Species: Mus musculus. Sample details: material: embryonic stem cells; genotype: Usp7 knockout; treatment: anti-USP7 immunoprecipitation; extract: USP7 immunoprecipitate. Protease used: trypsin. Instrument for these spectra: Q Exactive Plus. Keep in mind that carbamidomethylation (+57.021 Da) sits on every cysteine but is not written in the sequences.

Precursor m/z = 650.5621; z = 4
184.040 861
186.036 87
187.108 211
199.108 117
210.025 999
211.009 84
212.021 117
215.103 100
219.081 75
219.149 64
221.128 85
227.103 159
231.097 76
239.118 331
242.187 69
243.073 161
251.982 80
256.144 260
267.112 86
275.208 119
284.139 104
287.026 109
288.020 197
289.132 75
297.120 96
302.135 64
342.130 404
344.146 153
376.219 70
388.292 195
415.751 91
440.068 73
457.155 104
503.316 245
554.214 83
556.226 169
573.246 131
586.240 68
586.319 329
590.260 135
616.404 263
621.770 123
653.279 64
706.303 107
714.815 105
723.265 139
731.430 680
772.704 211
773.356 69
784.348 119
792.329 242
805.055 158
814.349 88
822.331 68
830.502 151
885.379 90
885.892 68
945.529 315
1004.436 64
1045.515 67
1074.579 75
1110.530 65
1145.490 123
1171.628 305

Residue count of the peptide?
Peptide length = 22 residues.

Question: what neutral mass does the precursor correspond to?
In daltons, 2598.219, from (m/z − 1.00728) × 4.

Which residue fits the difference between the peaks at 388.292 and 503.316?
The gap is 115.024, which matches aspartate (D), residue mass 115.027.

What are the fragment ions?
y2 275.208
y3 388.292
y4 503.316
y5 616.404
y6 731.430
y7 830.502
y7^2+ 415.751
y8 945.529
y9 1074.579
y10 1171.628
y10^2+ 586.319
y18^2+ 1045.515
y20^3+ 772.704
y21^3+ 805.055
b2 284.139
b12^2+ 714.815
b15^2+ 885.379
b12-NH3^2+ 706.303
a2 256.144
TEA internal 302.135
PED internal 342.130
EDV internal 344.146
PEDD internal 457.155
PPEDD internal 554.214
PEDDV internal 556.226
PPEDDV internal 653.279

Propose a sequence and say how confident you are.
1. WPPEDDVCKTEAPEDVDLDLKK	0.99